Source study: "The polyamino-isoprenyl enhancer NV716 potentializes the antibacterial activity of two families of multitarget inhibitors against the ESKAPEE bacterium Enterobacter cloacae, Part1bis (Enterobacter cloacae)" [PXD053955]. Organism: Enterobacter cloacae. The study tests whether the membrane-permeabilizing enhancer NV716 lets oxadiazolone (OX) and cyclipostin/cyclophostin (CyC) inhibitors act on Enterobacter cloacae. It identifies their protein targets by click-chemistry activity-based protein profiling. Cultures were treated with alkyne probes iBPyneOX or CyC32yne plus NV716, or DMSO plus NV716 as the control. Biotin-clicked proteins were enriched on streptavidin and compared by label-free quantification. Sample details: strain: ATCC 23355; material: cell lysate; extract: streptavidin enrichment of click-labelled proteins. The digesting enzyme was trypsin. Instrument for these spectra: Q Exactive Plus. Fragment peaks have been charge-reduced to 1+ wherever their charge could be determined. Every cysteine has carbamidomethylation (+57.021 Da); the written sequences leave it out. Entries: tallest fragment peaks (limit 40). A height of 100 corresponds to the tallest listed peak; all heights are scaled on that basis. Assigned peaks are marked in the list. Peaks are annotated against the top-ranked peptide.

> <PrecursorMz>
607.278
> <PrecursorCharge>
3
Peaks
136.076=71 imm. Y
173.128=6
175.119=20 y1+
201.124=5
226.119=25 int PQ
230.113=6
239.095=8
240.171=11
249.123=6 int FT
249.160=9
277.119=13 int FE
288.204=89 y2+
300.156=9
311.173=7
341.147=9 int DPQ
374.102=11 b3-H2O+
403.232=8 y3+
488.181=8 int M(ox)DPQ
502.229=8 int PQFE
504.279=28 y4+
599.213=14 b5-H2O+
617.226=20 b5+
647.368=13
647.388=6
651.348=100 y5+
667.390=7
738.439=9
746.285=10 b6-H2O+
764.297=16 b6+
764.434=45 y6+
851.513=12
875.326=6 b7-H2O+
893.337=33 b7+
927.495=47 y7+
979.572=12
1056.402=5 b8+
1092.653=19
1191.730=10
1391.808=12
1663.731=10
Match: EM(ox)DPQFEYLFTDLR
Est. probability: 99%
Elemental formula: C82H118N18O27S | Backbone bonds with an ion: 9 of 13 | Precursor neutral mass: 1818.812 Da | Residues the ladder does not order: E1-Q5